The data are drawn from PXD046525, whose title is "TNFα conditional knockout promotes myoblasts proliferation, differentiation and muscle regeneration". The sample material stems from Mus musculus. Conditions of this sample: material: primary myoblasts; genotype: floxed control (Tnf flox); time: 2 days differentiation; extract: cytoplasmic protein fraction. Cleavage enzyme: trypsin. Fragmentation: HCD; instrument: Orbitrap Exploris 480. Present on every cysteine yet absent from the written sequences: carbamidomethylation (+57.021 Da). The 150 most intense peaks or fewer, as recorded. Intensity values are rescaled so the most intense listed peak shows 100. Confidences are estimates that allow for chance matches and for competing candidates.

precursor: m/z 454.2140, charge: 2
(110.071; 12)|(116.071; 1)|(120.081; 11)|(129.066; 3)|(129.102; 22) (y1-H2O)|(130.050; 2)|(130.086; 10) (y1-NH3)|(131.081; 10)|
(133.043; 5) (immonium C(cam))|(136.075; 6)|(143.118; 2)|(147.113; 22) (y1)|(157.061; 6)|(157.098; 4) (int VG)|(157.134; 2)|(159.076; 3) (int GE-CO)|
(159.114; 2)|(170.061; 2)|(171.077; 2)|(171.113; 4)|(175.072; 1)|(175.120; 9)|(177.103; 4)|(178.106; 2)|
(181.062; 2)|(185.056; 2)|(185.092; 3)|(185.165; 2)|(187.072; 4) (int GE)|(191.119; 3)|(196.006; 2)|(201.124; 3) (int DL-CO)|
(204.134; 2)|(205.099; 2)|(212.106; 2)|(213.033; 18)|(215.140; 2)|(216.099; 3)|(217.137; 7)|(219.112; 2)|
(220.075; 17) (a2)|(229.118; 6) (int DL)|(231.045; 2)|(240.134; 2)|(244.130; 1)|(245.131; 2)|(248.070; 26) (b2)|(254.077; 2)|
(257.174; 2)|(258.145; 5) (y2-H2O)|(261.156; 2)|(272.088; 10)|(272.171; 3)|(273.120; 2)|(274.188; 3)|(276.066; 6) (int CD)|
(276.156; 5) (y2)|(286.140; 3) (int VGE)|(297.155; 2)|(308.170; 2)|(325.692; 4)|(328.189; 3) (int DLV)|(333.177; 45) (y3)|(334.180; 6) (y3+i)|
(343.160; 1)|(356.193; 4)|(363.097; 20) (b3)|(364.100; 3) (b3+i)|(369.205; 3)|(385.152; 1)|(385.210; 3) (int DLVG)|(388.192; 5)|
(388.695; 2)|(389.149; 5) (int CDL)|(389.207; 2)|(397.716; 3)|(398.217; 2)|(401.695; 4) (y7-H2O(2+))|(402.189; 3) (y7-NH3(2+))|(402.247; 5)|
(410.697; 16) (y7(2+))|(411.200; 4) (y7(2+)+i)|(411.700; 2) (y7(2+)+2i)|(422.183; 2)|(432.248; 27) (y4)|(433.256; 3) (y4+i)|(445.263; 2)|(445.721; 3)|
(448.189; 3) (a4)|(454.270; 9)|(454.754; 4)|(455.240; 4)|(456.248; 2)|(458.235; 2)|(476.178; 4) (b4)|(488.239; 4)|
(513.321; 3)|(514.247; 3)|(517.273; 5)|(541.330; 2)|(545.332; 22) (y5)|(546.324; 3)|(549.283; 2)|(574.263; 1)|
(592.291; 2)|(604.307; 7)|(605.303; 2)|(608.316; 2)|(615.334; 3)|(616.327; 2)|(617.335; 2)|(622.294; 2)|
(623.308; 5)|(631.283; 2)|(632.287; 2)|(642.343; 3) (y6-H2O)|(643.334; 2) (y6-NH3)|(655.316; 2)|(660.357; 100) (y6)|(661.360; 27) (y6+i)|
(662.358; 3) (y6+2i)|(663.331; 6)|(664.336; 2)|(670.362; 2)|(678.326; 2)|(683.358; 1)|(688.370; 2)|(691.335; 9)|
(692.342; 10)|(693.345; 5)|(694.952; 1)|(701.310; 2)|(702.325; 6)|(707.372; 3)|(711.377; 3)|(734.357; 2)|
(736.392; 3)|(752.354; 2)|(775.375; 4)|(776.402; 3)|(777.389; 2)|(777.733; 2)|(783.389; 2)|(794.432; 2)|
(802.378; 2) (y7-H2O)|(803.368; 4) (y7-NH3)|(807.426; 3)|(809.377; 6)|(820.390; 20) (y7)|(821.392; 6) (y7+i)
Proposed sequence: SCDLVGEK (0.99)
Theoretical neutral mass: 906.4117 Da; Explained intensity: 57%; Backbone bonds with an ion: 7 of 7; Organism: Mus musculus; Stretches of unproven order: none
Probable co-eluting peptide: LKGELESSDQVR/3 at m/z 454.24, with 175.120 is y1, 274.188 is y2, 402.247 is y3, 517.273 is y4, 604.307 is y5, 691.335 is y6